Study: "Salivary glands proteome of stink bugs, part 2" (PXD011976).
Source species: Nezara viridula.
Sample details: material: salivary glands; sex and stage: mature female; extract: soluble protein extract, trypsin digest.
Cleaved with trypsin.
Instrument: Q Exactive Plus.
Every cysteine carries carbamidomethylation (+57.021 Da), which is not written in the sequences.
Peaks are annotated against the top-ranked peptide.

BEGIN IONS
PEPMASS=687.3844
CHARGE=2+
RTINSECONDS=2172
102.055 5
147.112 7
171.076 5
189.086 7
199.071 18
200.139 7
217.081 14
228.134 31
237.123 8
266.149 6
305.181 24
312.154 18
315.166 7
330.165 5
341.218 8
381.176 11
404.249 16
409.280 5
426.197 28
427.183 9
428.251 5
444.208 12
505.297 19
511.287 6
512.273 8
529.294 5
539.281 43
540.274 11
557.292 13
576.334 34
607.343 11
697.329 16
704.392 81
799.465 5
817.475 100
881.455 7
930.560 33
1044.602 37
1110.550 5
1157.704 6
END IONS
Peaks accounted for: 147.112 is y1 +K; 305.181 is y3 +GT; 404.249 is y4 +V; 505.297 is y5 +T; 576.334 is y6 +A; 704.392 is y7 +Q; 817.475 is y8 +I; 930.560 is y9 +L; 1044.602 is y10 +N; 217.081 is b2 +ES; 330.165 is b3 +L; 444.208 is b4 +N; 557.292 is b5 +L; 799.465 is y8-H2O; 199.071 is b2-H2O; 312.154 is b3-H2O; 426.197 is b4-H2O; 427.183 is b4-NH3; 539.281 is b5-H2O; 102.055 is a1; 189.086 is a2; 529.294 is a5; 200.139 is internal-LN-CO; 228.134 is internal-LN; 315.166 is internal-SLN; 341.218 is internal-LNL; 428.251 is internal-SLNL
Leading candidate: ESLNLIQATVGTK
Probability: 99%
Chemical formula: C59H104N16O21
Theoretical neutral mass: 1372.7562 Da
Precursor error: -1.4 ppm
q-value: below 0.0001
From protein: Neuropeptide (NEZAVI_LOCUS15864, A0A9P0HV58)
Residues: 86-98
Organism: Nezara viridula
Neutral mass: 1372.754 Da